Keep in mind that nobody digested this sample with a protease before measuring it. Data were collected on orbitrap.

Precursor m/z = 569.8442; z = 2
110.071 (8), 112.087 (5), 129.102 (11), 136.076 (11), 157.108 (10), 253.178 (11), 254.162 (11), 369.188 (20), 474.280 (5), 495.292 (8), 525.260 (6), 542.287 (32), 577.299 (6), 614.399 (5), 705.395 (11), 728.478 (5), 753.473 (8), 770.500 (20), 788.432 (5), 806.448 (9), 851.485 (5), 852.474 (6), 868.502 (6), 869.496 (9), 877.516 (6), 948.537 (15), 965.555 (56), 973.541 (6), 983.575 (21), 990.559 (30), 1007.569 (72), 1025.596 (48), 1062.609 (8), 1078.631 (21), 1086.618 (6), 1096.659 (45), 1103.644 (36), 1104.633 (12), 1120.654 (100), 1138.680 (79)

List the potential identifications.
RPDRLVNRL
ID confidence: almost certain, 99%

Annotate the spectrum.
1138.680 (p), 965.555 (y8-NH3), 990.559 (b8-NH3), 369.188 (b3), 770.500 (y6), 254.162 (b2), 495.292 (b8-H2O^2), 753.473 (y6-NH3), 868.502 (y7-NH3), 851.485 (b7), 112.087 (immonium R-NH3), 614.399 (y5)

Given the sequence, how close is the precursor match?
The deviation from the calculated m/z of 569.8438 is +0.7 ppm.